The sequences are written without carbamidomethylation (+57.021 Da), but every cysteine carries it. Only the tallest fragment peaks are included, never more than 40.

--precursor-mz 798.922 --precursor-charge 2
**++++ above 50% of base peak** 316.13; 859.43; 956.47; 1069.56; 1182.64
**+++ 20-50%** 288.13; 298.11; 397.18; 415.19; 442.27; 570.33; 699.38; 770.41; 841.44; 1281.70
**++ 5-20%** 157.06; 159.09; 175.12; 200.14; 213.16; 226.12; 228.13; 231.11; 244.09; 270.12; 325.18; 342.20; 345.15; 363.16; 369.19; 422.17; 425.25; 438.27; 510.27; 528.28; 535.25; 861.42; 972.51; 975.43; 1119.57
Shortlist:
1) EWVLIDAAEQPLGR 99%
Modified residues: none; Calculated mass: 1595.8308 Da; Bond coverage: 10 of 13; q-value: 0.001
Fragment matches: 159.09 = imm W, 175.12 = y1, 213.16 = internal VL, 226.12 = internal QP, 288.13 = a2, 298.11 = b2-H2O, 316.13 = b2, 342.20 = internal LID, 397.18 = b3-H2O, 415.19 = b3, 425.25 = y4-NH3, 442.27 = y4, 510.27 = b4-H2O, 528.28 = b4, 570.33 = y5, 699.38 = y6, 770.41 = y7, 841.44 = y8, 956.47 = y9, 1069.56 = y10, 1182.64 = y11, 1281.70 = y12

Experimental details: Peptides were produced with trypsin as the protease. Which instrument? Q Exactive.